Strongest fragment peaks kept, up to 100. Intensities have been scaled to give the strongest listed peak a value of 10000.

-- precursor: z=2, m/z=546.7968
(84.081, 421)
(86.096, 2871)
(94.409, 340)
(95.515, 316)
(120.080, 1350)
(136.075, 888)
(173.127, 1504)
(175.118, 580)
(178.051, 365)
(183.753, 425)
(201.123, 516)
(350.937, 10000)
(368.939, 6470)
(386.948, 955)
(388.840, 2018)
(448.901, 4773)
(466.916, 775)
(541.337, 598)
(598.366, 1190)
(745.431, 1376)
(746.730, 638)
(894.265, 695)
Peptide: SLM[Oxidation]FGPGVLR [near certain]
Modifications: oxidation on M3
Monoisotopic mass: 1091.5798 Da
Peak annotations: y1 = 175.118; y5 = 541.337; y6 = 598.366; y7 = 745.431; b2 = 201.123; a2 = 173.127; immonium L/I = 86.096; immonium F = 120.080

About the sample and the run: Biological source: Paramecium tetraurelia. Peptides were generated by digestion with trypsin. Data acquired on timsTOF Pro 2.